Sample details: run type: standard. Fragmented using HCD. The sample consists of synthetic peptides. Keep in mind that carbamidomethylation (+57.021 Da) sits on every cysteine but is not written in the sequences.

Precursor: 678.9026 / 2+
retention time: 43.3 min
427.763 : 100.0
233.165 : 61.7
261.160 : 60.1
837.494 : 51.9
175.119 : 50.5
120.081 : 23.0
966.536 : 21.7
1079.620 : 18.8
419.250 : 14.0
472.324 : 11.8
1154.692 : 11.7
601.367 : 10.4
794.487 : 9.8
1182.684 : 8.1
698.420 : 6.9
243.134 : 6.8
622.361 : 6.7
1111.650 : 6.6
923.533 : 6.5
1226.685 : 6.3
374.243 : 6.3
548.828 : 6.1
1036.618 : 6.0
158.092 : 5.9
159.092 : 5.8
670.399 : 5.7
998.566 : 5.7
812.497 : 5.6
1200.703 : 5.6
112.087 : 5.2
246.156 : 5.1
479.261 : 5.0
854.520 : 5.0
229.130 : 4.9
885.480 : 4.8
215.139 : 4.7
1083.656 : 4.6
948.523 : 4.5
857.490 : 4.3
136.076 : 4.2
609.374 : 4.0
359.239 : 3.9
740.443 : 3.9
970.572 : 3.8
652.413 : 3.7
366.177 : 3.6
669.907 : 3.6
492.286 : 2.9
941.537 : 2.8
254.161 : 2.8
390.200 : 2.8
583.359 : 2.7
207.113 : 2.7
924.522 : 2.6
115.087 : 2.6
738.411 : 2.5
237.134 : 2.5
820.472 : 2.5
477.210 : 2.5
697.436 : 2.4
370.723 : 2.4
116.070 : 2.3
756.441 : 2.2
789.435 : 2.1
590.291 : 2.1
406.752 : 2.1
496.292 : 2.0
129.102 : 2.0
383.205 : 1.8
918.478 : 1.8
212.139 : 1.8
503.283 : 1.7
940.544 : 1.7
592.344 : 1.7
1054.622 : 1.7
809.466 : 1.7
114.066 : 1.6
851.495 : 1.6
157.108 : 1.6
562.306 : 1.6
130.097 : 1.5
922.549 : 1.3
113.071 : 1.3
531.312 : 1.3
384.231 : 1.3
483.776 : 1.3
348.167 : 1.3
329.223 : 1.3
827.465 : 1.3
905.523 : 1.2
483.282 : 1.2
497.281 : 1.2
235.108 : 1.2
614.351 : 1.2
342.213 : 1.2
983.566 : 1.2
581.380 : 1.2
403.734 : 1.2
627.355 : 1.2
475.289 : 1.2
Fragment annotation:
  175.119 y1
  246.156 y2
  359.239 y3
  472.324 y4
  601.367 y5
  854.520 y7
  427.763 y7²⁺
  983.566 y8
  492.286 y8²⁺
  548.828 y9²⁺
  622.361 y10²⁺
  261.160 b2
  374.243 b3
  503.283 b4
  756.441 b6
  885.480 b7
  998.566 b8
  1111.650 b9
  1182.684 b10
  157.108 y1-H2O
  158.092 y1-NH3
  229.130 y2-NH3
  342.213 y3-NH3
  583.359 y5-H2O
  740.443 y6-NH3
  370.723 y6-NH3²⁺
  837.494 y7-NH3
  419.250 y7-NH3²⁺
  966.536 y8-NH3
  483.282 y8-H2O²⁺
  483.776 y8-NH3²⁺
  1079.620 y9-NH3
  1226.685 y10-NH3
  233.165 a2
  475.289 a4
  857.490 a7
  970.572 a8
  1083.656 a9
  1154.692 a10
  215.139 IE-CO internal
  243.134 IE internal
  254.161 PR internal
  383.205 EPR internal
  390.200 FIE internal
  609.374 PRELL internal
  112.087 Imm-R-NH3
  120.081 Imm-F
Proposed sequence: LFIEPRELLAR
Est. probability: 99%
Other possibilities: none close
Chemical formula: C63H105N17O16; Calculated monoisotopic mass: 1355.7925 Da; Precursor mass error: -1.4 ppm; Backbone bonds with an ion: 9 of 10; Observed mass: 1355.791 Da